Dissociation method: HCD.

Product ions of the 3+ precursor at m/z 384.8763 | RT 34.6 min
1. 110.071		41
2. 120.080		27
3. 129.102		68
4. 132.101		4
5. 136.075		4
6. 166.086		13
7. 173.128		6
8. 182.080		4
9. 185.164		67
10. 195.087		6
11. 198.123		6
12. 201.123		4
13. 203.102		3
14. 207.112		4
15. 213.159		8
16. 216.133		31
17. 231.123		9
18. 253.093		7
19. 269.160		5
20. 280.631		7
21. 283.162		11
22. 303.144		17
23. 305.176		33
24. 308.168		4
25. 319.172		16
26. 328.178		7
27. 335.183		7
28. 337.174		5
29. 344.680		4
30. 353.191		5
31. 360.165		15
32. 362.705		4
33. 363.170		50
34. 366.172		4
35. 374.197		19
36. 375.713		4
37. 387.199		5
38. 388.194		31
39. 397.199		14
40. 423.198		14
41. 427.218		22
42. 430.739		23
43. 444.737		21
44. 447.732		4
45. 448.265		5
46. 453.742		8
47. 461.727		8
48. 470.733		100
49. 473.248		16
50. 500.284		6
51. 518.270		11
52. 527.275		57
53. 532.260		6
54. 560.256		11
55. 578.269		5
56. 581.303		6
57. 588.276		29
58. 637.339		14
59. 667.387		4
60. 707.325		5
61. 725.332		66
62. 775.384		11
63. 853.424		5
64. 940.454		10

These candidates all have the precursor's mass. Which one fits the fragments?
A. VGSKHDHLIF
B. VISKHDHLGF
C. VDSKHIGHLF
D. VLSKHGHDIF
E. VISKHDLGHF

VISKHDLGHF, listed as E. Matched b and y ions: 2 for A, 11 for B, 3 for C, 10 for D and 13 for E.

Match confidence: 0.99
Peak identities:
166.086 y1
303.144 y2
360.165 y3
473.248 y4
588.276 y5
725.332 y6
363.170 y6++
853.424 y7
427.218 y7++
940.454 y8
470.733 y8++
527.275 y9++
213.159 b2
707.325 y6-H2O
461.727 y8-H2O++
518.270 y9-H2O++
185.164 a2
173.128 int. IS-CO
195.087 int. GH
198.123 int. SK-H2O
201.123 int. IS
216.133 int. SK
253.093 int. HD
308.168 int. LGH
335.183 int. SKH-H2O
353.191 int. SKH
423.198 int. HDLG
110.071 imm(H)
120.080 imm(F)